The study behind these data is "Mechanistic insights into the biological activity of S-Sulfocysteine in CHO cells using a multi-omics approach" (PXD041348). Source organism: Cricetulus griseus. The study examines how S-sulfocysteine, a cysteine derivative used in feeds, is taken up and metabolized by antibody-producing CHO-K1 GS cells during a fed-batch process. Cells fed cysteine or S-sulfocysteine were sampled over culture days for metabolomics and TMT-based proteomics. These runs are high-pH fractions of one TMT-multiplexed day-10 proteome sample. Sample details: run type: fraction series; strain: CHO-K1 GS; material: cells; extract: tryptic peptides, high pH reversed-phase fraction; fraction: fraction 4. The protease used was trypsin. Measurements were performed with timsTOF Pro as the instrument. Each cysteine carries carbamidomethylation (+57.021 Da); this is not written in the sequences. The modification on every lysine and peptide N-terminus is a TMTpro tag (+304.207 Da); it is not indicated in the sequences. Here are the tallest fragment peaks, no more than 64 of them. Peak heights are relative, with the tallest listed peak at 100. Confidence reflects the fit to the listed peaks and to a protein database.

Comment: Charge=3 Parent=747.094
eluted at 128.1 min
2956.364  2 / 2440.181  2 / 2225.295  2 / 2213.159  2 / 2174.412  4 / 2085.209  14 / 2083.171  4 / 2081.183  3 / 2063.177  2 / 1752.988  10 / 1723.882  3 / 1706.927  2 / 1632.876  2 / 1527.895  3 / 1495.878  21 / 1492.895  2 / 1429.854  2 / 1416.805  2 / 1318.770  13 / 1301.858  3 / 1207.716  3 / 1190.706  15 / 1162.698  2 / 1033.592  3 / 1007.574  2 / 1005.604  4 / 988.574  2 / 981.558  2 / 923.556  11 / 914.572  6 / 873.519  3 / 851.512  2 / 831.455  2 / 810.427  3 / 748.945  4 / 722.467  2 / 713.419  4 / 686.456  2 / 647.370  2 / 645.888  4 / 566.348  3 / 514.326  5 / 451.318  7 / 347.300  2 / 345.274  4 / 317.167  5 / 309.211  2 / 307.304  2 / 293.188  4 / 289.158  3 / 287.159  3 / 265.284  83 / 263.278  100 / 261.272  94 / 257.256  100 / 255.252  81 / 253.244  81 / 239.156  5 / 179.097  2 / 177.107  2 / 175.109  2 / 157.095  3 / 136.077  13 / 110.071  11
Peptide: NLDYVAASIHEAVTK (probable)
Modifications: only the fixed ones | Elemental formula: C88[13C]14H165N21[15N]4O30 | Monoisotopic mass: 2238.2505 Da | Backbone bonds with an ion: 6 of 14 | Protein match: Aspartate aminotransferase (Got1, G3GZZ0) | Residues: 397-411 | Organism: Cricetulus griseus | Order not fixed by the main ion series: N1-D3, V5-I9, A12-T14
Fragment assignments: y1 at 451.318; y4 at 722.467; y5 at 851.512; y6 at 988.574; y11 at 1429.854; b3 at 647.370; b4 at 810.427; b2-H2O at 514.326; imm(H) at 110.071; imm(Y) at 136.077